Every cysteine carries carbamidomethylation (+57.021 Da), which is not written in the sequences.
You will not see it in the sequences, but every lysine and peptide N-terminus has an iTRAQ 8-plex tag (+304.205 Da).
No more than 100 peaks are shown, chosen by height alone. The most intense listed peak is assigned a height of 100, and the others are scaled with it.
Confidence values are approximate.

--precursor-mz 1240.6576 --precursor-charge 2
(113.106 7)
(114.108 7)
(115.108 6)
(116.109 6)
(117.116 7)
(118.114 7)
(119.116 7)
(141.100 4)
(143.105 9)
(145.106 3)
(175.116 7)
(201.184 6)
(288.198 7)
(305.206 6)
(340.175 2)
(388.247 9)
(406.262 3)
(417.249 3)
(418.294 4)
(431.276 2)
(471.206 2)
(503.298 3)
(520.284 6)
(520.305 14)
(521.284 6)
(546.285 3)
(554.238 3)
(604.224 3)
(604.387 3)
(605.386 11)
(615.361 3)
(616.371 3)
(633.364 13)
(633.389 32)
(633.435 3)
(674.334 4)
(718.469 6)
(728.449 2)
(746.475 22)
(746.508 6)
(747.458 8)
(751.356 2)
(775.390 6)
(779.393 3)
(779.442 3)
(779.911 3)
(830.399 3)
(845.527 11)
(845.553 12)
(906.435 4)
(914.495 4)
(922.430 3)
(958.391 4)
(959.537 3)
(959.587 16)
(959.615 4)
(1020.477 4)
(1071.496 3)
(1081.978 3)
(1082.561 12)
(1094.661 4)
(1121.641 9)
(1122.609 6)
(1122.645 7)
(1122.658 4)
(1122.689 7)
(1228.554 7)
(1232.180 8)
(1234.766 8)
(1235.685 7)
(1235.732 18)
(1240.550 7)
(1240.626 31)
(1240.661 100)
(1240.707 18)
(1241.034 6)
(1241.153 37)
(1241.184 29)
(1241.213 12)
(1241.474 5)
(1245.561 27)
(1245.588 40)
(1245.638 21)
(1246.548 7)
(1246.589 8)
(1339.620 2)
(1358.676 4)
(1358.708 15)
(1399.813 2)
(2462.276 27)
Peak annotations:
ion	m/z
reporter ion	113.106
reporter ion	114.108
reporter ion	115.108
reporter ion	116.109
reporter ion	117.116
reporter ion	118.114
reporter ion	119.116
y1+	175.116
y2+	288.198
b1+	406.262
y3+	417.249
internal-PQNM	471.206
b2+	520.305
y4+	546.285
a3+	605.386
b3-NH3+	616.371
b3+	633.389
y5+	674.334
b4-H2O+	728.449
b4+	746.475
y6+	775.390
b5+	845.527
y7+	906.435
b6+	959.587
y8+	1020.477
y10-NH3+	1228.554
b8+	1235.732
precursor++	1240.661
precursor++ iso1	1241.153
y10+	1245.588
y10+ iso1	1246.589
y11+	1358.676
Sequence: TNLIVNYLPQNMTQEELR
Conf.: almost certain
Mods: only the fixed ones
Monoisotopic mass: 2479.3048 Da
Mass error: -1.7 ppm
Intensity explained: 48%
Backbone bonds with an ion: 16 of 17
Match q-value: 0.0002
Protein: ELAV-like protein 1 (Elavl1, P70372)
Precursor neutral mass: 2479.301 Da
Order not shown by the fragments: P9-Q10

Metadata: This sample is of Mus musculus origin. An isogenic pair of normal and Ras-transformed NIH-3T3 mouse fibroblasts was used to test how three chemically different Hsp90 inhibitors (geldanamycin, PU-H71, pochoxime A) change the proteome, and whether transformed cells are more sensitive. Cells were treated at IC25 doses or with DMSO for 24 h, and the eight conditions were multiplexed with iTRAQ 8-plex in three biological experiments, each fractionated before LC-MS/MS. Sample conditions: material: cultured fibroblast cells; time: 24 h treatment; medium: DMEM with 10% fetal bovine serum; mixed in run: normal NIH-3T3 and Ras-transformed NIH-3T3 cells treated with vehicle (DMSO), geldanamycin, PU-H71 or pochoxime A. Cleaved with trypsin. Instrument: TripleTOF 5600.